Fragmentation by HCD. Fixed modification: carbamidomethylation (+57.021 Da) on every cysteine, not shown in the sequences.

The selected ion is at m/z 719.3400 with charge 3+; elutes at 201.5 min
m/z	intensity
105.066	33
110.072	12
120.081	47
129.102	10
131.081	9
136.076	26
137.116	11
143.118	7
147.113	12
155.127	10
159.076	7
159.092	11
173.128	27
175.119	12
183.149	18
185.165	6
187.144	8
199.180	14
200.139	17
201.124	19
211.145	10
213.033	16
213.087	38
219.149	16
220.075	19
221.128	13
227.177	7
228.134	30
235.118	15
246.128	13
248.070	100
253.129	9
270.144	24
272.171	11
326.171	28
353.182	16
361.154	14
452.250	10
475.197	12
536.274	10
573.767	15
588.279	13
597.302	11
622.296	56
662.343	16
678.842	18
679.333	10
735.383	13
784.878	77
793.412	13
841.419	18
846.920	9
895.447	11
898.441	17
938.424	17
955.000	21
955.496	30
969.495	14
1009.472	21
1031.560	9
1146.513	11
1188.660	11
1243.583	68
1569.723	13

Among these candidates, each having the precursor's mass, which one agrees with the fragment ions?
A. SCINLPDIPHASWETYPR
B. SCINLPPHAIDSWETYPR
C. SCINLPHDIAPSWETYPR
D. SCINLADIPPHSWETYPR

A fits best.

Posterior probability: 0.90
Fragment ions: 248.070 -> b2; 784.878 -> y13^2; 1243.583 -> y10; 622.296 -> y10^2; 213.087 -> int. PD; 228.134 -> int. IN; 326.171 -> int. LPD; 136.076 -> Y immonium; 1009.472 -> y8; 220.075 -> a2; 841.419 -> y14^2; 183.149 -> int. LP-CO; 678.842 -> y11^2; 200.139 -> int. IN-CO; 938.424 -> y7; 898.441 -> y15^2; 235.118 -> int. PH; 573.767 -> y9^2; 361.154 -> b3; 588.279 -> b5; 475.197 -> b4; 175.119 -> y1; 110.072 -> H immonium; 159.092 -> W immonium; 272.171 -> y2; 211.145 -> int. LP; 131.081 -> int. AS-CO; 159.076 -> int. AS